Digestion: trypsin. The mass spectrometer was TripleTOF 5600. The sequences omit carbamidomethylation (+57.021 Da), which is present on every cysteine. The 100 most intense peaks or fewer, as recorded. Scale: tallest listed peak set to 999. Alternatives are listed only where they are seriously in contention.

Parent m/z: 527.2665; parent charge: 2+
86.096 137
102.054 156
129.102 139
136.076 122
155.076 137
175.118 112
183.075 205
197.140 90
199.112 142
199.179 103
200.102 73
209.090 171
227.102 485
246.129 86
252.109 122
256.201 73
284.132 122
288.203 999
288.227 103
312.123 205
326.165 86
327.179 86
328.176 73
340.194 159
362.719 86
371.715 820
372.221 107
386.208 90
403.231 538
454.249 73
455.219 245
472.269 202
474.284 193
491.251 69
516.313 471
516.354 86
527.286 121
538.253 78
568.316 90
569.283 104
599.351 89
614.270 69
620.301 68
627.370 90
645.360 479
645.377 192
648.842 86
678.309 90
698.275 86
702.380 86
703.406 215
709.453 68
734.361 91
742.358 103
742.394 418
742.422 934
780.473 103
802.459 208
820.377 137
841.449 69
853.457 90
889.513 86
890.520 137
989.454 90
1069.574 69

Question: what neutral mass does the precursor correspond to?
It comes to 1052.518 Da, via (m/z − 1.00728) × 2.

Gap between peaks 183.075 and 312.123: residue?
A difference of 129.048 is observed; it matches glutamate (E), residue mass 129.043.

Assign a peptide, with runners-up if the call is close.
1. [Gln->pyro-Glu]-QAEPELDLR [secure]

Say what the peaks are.
86.096: imm. L/I
102.054: imm. E
175.118: y1
183.075: b2
227.102: internal EP
288.203: y2
312.123: b3
371.715: y6^2
372.221: y6^2 isotope
386.208: y3-NH3
403.231: y3
516.313: y4
645.360: y5
742.422: y6
853.457: y7-H2O